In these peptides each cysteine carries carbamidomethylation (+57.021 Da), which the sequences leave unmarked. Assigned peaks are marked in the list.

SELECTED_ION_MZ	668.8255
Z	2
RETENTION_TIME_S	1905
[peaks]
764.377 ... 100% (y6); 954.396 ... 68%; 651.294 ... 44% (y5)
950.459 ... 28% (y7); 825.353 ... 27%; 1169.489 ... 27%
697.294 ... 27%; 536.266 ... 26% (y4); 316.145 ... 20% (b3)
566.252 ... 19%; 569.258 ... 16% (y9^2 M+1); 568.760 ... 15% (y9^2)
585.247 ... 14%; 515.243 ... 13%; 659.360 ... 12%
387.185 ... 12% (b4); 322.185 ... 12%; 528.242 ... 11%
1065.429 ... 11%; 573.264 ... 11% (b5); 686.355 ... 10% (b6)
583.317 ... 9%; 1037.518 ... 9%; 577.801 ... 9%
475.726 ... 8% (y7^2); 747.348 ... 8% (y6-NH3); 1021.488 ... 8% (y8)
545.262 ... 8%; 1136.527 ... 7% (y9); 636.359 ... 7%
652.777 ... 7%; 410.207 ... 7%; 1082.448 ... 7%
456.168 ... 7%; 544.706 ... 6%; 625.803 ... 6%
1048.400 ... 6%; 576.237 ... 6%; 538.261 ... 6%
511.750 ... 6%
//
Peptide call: SLDAWLDSHHR
ID confidence: secure, 99%
Molecular formula: C58H85N19O18
Mass error: +3.3 ppm
Cleavages seen: 6 of 10
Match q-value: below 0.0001
Source protein: 3-hydroxyanthranilate 3,4-dioxygenase (HAAO, P46952)
Residues: 182-192
Precursor neutral mass: 1335.636 Da

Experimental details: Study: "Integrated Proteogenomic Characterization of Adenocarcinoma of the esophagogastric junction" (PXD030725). The analysed material came from Homo sapiens. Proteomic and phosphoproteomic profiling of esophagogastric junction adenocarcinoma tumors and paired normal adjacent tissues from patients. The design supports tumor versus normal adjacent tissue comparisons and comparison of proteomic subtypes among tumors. Conditions of this sample: material: esophagogastric junction tissue. Digestion protease: trypsin. For these measurements the instrument was autoflex.